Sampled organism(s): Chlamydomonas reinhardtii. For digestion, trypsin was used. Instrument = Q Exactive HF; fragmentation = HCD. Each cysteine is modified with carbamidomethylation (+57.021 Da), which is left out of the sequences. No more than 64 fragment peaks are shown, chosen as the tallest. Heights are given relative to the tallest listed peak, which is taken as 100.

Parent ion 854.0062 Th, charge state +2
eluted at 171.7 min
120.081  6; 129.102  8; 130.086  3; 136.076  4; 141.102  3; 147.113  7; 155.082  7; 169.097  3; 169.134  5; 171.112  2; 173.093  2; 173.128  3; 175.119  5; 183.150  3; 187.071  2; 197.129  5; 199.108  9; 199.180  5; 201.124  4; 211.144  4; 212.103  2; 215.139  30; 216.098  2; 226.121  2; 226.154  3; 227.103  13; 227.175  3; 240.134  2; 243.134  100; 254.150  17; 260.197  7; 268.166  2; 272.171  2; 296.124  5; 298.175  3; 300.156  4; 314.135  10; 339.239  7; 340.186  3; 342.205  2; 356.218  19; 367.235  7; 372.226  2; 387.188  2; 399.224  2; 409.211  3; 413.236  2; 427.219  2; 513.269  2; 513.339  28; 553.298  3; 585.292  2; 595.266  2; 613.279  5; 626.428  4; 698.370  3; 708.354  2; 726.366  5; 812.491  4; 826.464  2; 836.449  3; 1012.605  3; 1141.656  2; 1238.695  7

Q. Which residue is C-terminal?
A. K, lysine.

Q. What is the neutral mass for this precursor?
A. 1705.998 Da, i.e. (m/z − 1.00728) × 2.

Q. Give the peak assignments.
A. 147.113 [y1]; 260.197 [y2]; 513.339 [y5]; 626.428 [y6]; 812.491 [y8]; 1012.605 [y10]; 1141.656 [y11]; 1238.695 [y12]; 243.134 [b2]; 356.218 [b3]; 129.102 [y1-H2O]; 130.086 [y1-NH3]; 215.139 [a2]; 155.082 [int(PG)]; 171.112 [int(LG)]; 173.128 [int(SL-CO)]; 183.150 [int(LP-CO)]; 187.071 [int(GE)]; 199.108 [int(PE-CO)]; 199.180 [int(LL-CO)]; 201.124 [int(SL)]; 211.144 [int(LP)]; 227.103 [int(PE)]; 227.175 [int(LL)]; 254.150 [int(PGV)]; 268.166 [int(LPG)]; 296.124 [int(PES-H2O)]; 300.156 [int(LGE)]; 314.135 [int(PES)]; 340.186 [int(LPE)]; 367.235 [int(LPGV)]; 387.188 [int(ESLG)]; 427.219 [int(LPES)]; 613.279 [int(PESLGE)]

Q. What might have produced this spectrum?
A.
  LELLPESLGELPGVIK (confident)

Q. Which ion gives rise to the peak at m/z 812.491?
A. For m/z 812.491, the assignment is y8: the last 8 residues (GELPGVIK), charge 1+.

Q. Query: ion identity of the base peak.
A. Peak at m/z 243.134, assigned b2: the first 2 residues (LE), charge 1+.